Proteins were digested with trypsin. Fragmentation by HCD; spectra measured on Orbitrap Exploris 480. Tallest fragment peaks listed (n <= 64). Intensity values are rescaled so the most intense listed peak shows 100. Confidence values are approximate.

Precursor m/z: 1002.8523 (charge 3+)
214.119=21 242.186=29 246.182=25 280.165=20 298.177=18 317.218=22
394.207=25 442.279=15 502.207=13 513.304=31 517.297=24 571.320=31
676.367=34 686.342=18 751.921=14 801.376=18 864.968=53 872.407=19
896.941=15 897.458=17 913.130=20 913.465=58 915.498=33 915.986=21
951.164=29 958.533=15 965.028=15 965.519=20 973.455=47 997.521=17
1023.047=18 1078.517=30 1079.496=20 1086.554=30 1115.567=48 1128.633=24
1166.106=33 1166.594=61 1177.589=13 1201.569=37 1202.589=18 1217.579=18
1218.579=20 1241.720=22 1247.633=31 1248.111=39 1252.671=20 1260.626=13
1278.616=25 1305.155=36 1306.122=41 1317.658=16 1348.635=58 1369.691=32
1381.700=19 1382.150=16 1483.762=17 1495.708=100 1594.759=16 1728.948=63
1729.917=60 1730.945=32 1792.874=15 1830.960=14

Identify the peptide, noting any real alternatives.
GVLKDYTGEDVTPENFLAVLRGDAEAVK
Match probability: 99%
Alternatives: none

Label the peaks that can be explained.
a3 = 242.19 | y2 = 246.18 | int(VTP-H2O) = 280.17 | int(VTP) = 298.18 | y3 = 317.22 | b5 = 513.30 | y5 = 517.30 | b6 = 676.37 | y14^2 = 751.92 | b15-NH3^2 = 801.38 | y16^2 = 864.97 | y25^3 = 913.13 | y25^3 isotope = 913.47 | y17^2 = 915.50 | y9 = 958.53 | y18^2 = 965.03 | b10 = 1078.52 | y21^2 = 1115.57 | y11 = 1128.63 | y22^2 = 1166.11 | b11 = 1177.59 | y12 = 1241.72 | y23^2 = 1247.63 | b12-H2O = 1260.63 | b12 = 1278.62 | y24^2 = 1305.16 | y16 = 1728.95
Apparently also in the isolation window: VNPTVFFDITADDEPLGR, 2+, precursor 1003.50. Ions: b2 = 214.12 | y4 = 442.28 | y5 = 571.32 | y8 = 872.41 | y9 = 973.46 | y11 = 1201.57 | y12 = 1348.64 | y13 = 1495.71 | y16 = 1792.87